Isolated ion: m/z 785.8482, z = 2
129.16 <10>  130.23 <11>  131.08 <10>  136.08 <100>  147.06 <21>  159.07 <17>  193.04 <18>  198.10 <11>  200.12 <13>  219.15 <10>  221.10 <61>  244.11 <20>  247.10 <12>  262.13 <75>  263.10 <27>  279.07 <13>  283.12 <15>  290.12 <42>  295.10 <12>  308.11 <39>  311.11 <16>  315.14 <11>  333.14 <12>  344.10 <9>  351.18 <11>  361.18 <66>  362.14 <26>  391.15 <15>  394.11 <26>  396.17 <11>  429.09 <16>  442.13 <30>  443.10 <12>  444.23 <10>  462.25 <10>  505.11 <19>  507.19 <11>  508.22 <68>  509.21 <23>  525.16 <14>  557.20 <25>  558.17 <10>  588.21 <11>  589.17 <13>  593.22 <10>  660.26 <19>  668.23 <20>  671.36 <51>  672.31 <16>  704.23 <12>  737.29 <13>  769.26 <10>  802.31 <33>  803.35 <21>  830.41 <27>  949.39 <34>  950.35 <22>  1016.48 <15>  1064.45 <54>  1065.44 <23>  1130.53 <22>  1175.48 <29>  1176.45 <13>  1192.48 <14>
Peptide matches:
  YGSAQDFMYFVDK: 99%
PTMs: none
Monoisotopic mass: 1569.6810 Da
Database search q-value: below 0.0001
Taxon: Trichodesmium erythraeum
Residues the ladder does not order: Y1-G2, A4-Q5
Peak labels: {"y1-18": 129.16, "y1": 147.06, "a2": 193.04, "b2": 221.10, "y2-18": 244.11, "y2": 262.13, "b3-18": 290.12, "b3": 308.11, "a4": 351.18, "y3": 361.18, "b5": 507.19, "y4": 508.22, "y4 iso1": 509.21, "y5": 671.36, "y5 iso1": 672.31, "b7": 769.26, "y6": 802.31, "y6 iso1": 803.35, "y7": 949.39, "y7 iso1": 950.35, "y8": 1064.45, "y8 iso1": 1065.44, "y9-17": 1175.48, "y9-17 iso1": 1176.45, "y9 or b10-18": 1192.48}

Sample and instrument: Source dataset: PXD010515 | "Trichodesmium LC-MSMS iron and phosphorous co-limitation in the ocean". The sample comes from Trichodesmium erythraeum IMS101. Peptides were produced with trypsin as the protease. MS instrument: Orbitrap Fusion. Low-resolution MS/MS; allow 0.5 m/z on fragment masses.